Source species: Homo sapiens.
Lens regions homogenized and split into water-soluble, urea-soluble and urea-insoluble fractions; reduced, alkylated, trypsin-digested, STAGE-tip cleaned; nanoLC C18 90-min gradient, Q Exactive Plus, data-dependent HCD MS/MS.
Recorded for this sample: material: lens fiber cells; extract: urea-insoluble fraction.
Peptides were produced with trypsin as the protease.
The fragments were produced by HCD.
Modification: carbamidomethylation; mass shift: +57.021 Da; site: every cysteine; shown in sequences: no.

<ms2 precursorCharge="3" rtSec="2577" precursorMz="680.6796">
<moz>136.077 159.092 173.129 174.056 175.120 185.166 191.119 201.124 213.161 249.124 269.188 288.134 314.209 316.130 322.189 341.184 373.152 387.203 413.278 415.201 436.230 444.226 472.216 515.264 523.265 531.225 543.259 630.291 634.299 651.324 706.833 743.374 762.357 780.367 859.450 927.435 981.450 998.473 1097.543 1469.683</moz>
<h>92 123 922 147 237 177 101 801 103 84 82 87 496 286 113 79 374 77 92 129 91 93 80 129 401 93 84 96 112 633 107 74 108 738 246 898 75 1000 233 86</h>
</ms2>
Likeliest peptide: SIIVSAGPW(+31.99)VAFEQSNFR - 85%; another sequence or form - 15%
Intensity explained: 84%
Protein: Beta-crystallin B1 (CRYBB1, P53674)
Residues: 93-110
Protein's organism: Homo sapiens
Fragment assignments: y8 at 998.473; a2 at 173.129; y7 at 927.435; b2 at 201.124; y6 at 780.367; y5 at 651.324; b3 at 314.209; y4 at 523.265; internal-GPW(+31.99) at 373.152; internal-PW(+31.99) at 316.130; y1 at 175.120; y9 at 1097.543; internal-IV-CO at 185.166; internal-PW(+31.99)V at 415.201; imm W at 159.092; y2 at 322.189; y5-NH3 at 634.299; y6-H2O at 762.357; y11 2+ at 706.833; internal-IV at 213.161; b4 at 413.278; y3 at 436.230; internal-PW(+31.99)-CO at 288.134; y12 at 1469.683; y8-NH3 at 981.450